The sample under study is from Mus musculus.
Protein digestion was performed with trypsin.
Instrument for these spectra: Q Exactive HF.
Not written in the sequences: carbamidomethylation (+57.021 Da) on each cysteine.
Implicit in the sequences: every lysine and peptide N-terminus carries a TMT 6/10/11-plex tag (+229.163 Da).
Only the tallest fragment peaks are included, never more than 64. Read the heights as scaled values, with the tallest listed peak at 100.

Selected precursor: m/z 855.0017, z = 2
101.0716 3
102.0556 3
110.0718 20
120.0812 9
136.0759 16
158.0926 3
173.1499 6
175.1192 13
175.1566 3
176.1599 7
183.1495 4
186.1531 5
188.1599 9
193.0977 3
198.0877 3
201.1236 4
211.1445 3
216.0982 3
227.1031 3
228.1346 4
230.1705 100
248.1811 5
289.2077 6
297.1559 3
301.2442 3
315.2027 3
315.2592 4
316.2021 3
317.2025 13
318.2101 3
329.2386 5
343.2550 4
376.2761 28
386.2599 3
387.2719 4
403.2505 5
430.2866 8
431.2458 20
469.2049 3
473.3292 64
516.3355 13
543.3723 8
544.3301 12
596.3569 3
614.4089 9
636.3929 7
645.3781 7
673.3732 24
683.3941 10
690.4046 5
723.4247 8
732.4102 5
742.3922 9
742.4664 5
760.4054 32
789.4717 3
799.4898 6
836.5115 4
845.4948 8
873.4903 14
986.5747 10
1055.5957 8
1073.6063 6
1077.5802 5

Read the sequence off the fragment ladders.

In neutral form, the 2+ precursor at m/z 855.0017 has a mass of 1707.989 Da.

In the y series, reading runs from the C-terminus and begins at water plus a proton (19.018):
y1 376.2761: +357.2583 = K(+229.16)
y2 473.3292: +97.0531 = P
y3 636.3929: +163.0637 = Y
y4 723.4247: +87.0318 = S
y5 836.5115: +113.0868 = L/I
Mass difference, last y ion to MH+: 872.48 = a stretch that the mass alone does not identify

b ladder from the N-terminus, baseline proton = 1.007:
b1 317.2025: +316.1952 = S with the terminal +229.16
b2 431.2458: +114.0433 = N
b3 544.3301: +113.0843 = L/I
b4 673.3732: +129.0431 = E
b5 760.4054: +87.0322 = S
b6 873.4903: +113.0849 = L/I
b7 986.5747: +113.0844 = L/I
b8 1073.6063: +87.0316 = S
Remaining mass between the last b ion and MH+ - H2O: 617.38 = a stretch that the mass alone does not identify

Record: peptide SNLESILSYPK, matched; mass 1707.981 Da, calculated. The ladders do not distinguish L from I.

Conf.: 99%
Annotated peaks: y(1) at 376.2761, y(2) at 473.3292, y(3) at 636.3929, y(4) at 723.4247, y(5) at 836.5115, b(1) at 317.2025, b(2) at 431.2458, b(3) at 544.3301, b(4) at 673.3732, b(5) at 760.4054, b(6) at 873.4903, b(7) at 986.5747, b(8) at 1073.6063, b(5)-H2O at 742.3922, b(8)-H2O at 1055.5957, a(1) at 289.2077, a(2) at 403.2505, a(3) at 516.3355, a(4) at 645.3781, a(5) at 732.4102, a(6) at 845.4948, SI internal at 201.1236, NL internal at 228.1346, immonium E at 102.0556, immonium Y at 136.0759, tag ion at 230.1705